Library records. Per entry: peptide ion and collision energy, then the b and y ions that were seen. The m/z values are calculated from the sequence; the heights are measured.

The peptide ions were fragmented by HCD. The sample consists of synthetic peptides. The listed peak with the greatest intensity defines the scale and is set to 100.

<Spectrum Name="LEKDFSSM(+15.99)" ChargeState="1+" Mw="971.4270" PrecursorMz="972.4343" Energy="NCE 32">
<mz_values>486.256 633.324 730.308 253.085 720.356 166.053 807.388 243.134 371.229 487.186 340.117 602.213 859.350</mz_values>
<intensity_values>100 67 46 34 33 28 23 18 17 17 15 10 9</intensity_values>
<ion>"b4" "b5" "y6" "y2" "b6" "y1" "b7" "b2" "b3" "y4" "y3" "y5" "y7"</ion>
</Spectrum>

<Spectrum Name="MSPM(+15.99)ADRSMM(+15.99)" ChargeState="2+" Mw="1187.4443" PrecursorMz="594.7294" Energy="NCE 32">
<mz_values>485.693 726.291 873.326 166.053 970.379 655.254 219.080 403.170 529.209 540.227 805.333 437.167 297.094 316.133 1057.411</mz_values>
<intensity_values>100 39 21 19 14 9 8 5 5 5 5 3 2 2 2</intensity_values>
<ion>"y8²⁺" "y6" "y7" "y1" "y8" "y5" "b2" "b7²⁺" "y9²⁺" "y4" "b7" "y7²⁺" "y2" "b3" "y9"</ion>
</Spectrum>

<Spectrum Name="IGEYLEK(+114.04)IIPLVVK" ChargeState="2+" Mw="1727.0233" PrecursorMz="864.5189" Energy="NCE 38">
<mz_values>555.386 300.155 246.181 147.113 668.471 171.113 463.219 345.250 781.555 1023.693 1152.735 1060.567 947.483 1265.819 576.303 705.345 1173.651 458.334 512.350 1270.704 1383.788 1428.882</mz_values>
<intensity_values>100 39 32 24 24 20 18 17 16 12 12 11 10 6 5 5 4 3 2 2 1 1</intensity_values>
<ion>"y5" "b3" "y2" "y1" "y6" "b2" "b4" "y3" "y7" "y8" "y9" "b8" "b7" "y10" "b5" "b6" "b9" "y4" "y8²⁺" "b10" "b11" "y11"</ion>
</Spectrum>

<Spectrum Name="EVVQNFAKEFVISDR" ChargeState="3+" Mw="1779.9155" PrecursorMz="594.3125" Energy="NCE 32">
<mz_values>490.262 589.330 377.178 736.399 865.441 229.118 175.119 663.346 1325.685 776.910 290.146 456.245 328.187 606.325 245.635 727.375 646.338</mz_values>
<intensity_values>100 55 50 49 47 25 24 10 10 6 5 5 4 4 3 3 2</intensity_values>
<ion>"y4" "y5" "y3" "y6" "y7" "b2" "y1" "y11²⁺" "y11" "y13²⁺" "y2" "b4" "b3" "y10²⁺" "y4²⁺" "y12²⁺" "b11²⁺"</ion>
</Spectrum>

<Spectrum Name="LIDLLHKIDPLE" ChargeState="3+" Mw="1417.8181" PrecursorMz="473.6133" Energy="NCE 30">
<mz_values>148.060 596.832 653.374 342.202 227.175 358.197 851.462 473.224 579.848 455.286 531.321 714.403 482.777 1061.635 261.145 426.235 964.546</mz_values>
<intensity_values>100 61 45 42 40 38 33 22 19 18 18 16 13 13 11 10 9</intensity_values>
<ion>"y1" "y10²⁺" "y11²⁺" "b3" "b2" "y3" "y7" "y4" "b10²⁺" "b4" "b9²⁺" "y6" "y8²⁺" "b9" "y2" "y7²⁺" "y8"</ion>
</Spectrum>